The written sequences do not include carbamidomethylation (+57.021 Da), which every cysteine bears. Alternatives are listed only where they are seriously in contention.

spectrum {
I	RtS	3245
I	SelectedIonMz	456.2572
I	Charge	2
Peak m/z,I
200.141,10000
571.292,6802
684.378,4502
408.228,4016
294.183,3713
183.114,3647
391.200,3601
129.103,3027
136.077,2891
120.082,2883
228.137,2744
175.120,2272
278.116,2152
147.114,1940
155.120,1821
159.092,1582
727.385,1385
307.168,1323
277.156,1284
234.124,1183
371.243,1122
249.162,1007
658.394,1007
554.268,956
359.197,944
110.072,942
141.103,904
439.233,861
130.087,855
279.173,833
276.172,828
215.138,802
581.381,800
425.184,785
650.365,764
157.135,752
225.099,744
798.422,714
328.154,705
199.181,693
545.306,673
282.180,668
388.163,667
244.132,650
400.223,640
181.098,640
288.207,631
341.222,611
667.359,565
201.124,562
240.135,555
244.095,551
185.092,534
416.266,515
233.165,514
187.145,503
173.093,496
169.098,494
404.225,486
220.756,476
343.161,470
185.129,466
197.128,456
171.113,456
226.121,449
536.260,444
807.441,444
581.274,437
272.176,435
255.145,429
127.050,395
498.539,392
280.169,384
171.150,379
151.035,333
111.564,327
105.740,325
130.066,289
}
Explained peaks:
y_1 +K 147.114
y_2 +F 294.183
y_3 +N 408.228
y_4 +Y 571.292
y_5 +I 684.378
b_2 +NL 228.137
b_3 +I 341.222
y_1-18 129.103
y_1-17 130.087
y_2-18 276.172
y_2-17 277.156
y_3-17 391.200
y_4-17 554.268
a_2 200.141
int YN 278.116
int YNF 425.184
imm F 120.082
imm Y 136.077
Sequences that fit:
1. NLIYNFK (95%)
Mods: none
Share of listed intensity explained: 54%
Bonds covered: 5 of 6

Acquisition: enzyme=trypsin. MS2 spectra: HCD, acquired on Orbitrap Fusion Lumos.